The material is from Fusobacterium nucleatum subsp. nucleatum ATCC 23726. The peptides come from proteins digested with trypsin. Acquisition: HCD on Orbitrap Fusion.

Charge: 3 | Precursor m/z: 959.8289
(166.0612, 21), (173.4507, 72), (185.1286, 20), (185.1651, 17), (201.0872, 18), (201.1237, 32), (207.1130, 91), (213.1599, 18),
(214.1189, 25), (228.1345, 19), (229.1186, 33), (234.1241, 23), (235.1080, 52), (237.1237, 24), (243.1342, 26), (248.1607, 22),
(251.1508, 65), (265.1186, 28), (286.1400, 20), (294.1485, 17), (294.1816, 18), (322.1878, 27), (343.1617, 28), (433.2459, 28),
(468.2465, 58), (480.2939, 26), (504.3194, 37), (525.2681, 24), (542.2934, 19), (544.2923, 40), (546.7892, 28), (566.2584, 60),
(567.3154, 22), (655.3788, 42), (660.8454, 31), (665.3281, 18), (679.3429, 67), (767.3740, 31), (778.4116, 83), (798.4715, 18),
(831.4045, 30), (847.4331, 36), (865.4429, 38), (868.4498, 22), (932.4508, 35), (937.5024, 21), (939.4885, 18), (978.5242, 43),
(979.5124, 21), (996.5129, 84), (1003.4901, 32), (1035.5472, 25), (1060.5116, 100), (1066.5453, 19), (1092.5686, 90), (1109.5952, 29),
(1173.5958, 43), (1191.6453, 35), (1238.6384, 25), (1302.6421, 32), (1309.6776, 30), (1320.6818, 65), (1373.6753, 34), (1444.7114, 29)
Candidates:
1) IHADEIVSLGGVELAAELGATSAEHLM(ox)K (uncertain, 50%)
2) IHADEIVSLGGVELAAEIGATSAEHLM(ox)K (uncertain, 50%)
Assigned peaks (best match):
(166.0612, 21) (n/a), (173.4507, 72) (n/a), (185.1286, 20) (internal LA), (185.1651, 17) (internal IV-CO), (201.0872, 18) (internal AE), (201.1237, 32) (internal SL), (207.1130, 91) (n/a), (213.1599, 18) (internal IV),
(214.1189, 25) (internal GGV), (228.1345, 19) (internal LGG), (229.1186, 33) (internal VE), (234.1241, 23) (n/a), (235.1080, 52) (n/a), (237.1237, 24) (n/a), (243.1342, 26) (internal EI), (248.1607, 22) (n/a),
(251.1508, 65) (b2), (265.1186, 28) (n/a), (286.1400, 20) (internal GVE), (294.1485, 17) (y2), (294.1816, 18) (n/a), (322.1878, 27) (b3), (343.1617, 28) (internal GGVE), (433.2459, 28) (n/a),
(468.2465, 58) (n/a), (480.2939, 26) (y4-CH4SO), (504.3194, 37) (n/a), (525.2681, 24) (n/a), (542.2934, 19) (n/a), (544.2923, 40) (y4), (546.7892, 28) (b11^2), (566.2584, 60) (b5),
(567.3154, 22) (n/a), (655.3788, 42) (n/a), (660.8454, 31) (b13^2), (665.3281, 18) (n/a), (679.3429, 67) (b6), (767.3740, 31) (n/a), (778.4116, 83) (b7), (798.4715, 18) (n/a),
(831.4045, 30) (y7), (847.4331, 36) (b8-H2O), (865.4429, 38) (b8), (868.4498, 22) (y8-CH4SO), (932.4508, 35) (y8), (937.5024, 21) (n/a), (939.4885, 18) (y9-CH4SO), (978.5242, 43) (b9),
(979.5124, 21) (n/a), (996.5129, 84) (y10-CH4SO), (1003.4901, 32) (y9), (1035.5472, 25) (b10), (1060.5116, 100) (y10), (1066.5453, 19) (n/a), (1092.5686, 90) (b11), (1109.5952, 29) (y11-CH4SO),
(1173.5958, 43) (y11), (1191.6453, 35) (b12), (1238.6384, 25) (y12-CH4SO), (1302.6421, 32) (y12), (1309.6776, 30) (y13-CH4SO), (1320.6818, 65) (b13), (1373.6753, 34) (y13), (1444.7114, 29) (y14)